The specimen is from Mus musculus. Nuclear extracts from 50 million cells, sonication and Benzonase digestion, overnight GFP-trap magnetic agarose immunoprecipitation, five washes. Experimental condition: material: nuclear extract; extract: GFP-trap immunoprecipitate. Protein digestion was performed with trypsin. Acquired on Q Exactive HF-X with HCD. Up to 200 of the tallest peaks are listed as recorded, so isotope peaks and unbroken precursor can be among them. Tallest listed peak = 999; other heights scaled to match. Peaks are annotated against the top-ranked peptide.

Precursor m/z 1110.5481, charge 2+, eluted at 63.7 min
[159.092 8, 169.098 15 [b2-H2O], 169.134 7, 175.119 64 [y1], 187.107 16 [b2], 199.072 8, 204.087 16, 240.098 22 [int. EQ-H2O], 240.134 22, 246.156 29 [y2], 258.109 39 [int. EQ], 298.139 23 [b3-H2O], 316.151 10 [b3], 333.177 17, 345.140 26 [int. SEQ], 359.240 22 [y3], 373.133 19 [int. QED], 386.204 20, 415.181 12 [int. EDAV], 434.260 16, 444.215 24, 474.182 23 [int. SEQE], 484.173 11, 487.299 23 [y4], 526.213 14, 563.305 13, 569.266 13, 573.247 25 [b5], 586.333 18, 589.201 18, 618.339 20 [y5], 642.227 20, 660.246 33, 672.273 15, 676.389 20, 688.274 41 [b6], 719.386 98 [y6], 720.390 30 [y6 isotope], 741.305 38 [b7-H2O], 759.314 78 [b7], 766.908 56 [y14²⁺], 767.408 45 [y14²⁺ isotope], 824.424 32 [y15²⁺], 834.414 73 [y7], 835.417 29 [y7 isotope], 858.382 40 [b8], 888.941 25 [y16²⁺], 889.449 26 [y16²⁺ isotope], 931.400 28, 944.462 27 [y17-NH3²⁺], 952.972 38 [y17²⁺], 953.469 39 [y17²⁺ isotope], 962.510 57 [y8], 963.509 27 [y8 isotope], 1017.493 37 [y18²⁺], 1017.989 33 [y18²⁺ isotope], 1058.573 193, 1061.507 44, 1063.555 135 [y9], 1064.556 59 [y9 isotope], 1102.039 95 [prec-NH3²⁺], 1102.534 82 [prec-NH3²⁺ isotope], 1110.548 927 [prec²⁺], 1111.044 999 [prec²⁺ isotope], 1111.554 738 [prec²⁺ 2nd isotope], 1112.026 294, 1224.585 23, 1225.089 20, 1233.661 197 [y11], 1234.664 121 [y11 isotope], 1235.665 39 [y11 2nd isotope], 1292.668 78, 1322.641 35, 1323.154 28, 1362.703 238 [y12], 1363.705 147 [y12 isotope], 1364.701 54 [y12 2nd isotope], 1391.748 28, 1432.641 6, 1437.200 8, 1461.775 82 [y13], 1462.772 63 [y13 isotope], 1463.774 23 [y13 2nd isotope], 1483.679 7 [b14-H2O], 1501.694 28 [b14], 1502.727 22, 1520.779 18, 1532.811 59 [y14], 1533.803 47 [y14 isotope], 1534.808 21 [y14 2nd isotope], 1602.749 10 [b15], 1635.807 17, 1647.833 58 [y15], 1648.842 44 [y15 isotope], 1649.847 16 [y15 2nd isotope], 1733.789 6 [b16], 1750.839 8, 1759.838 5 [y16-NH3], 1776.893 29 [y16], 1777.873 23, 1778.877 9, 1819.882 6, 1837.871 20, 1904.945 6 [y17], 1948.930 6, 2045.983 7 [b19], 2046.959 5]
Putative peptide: VSEQEDAVEGLTKDTMQLAR, confident
Modifications: none
Monoisotopic mass: 2219.0740 Da
Protein match: LINE-1 type transposase domain-containing protein 1 (L1td1, Q587J6)
Protein positions: 582-601
Protein's organism: Mus musculus
Order not fixed by the main ion series: V1-S2, G10-L11